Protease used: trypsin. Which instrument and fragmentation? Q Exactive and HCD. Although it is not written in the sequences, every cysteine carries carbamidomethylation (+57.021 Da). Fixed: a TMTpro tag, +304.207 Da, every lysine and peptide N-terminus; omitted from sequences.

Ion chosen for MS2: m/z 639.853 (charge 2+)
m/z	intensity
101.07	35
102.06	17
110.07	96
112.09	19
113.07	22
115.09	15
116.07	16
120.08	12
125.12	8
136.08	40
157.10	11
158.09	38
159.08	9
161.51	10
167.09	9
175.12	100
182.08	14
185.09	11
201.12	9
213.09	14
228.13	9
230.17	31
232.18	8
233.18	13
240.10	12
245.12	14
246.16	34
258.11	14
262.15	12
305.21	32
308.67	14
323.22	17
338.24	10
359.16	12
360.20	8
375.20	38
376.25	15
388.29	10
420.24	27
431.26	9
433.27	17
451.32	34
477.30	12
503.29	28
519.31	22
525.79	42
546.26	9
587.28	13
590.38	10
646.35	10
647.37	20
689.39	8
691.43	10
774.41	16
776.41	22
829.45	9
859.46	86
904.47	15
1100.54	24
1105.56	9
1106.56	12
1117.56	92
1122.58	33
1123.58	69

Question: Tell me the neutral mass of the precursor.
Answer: First m/z − 1.00728, then × 2: 1277.691 Da.

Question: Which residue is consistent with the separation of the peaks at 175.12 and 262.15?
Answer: The spacing of 87.03 matches serine (S), whose residue mass is 87.03.

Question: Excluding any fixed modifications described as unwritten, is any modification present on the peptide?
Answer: The answer is no.

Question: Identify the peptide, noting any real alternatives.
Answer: DVQEQLSR
Estimated confidence: 0.99

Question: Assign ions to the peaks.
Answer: y1 = 175.12; y7 = 859.46; y1-NH3 = 158.09; imm Q = 101.07; tag ion = 305.21; y4 = 503.29; b1 = 420.24; b2 = 519.31; b4 = 776.41; b3 = 647.37; imm R-NH3 = 112.09; imm E = 102.06; b5 = 904.47; y2-NH3 = 245.12; y2 = 262.15

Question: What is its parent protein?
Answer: Rho-associated protein kinase 2 (ROCK2, O75116), residues 998 to 1005.

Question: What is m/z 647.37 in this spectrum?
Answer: It is b3 at m/z 647.37: the first 3 residues (DVQ), charge 1+.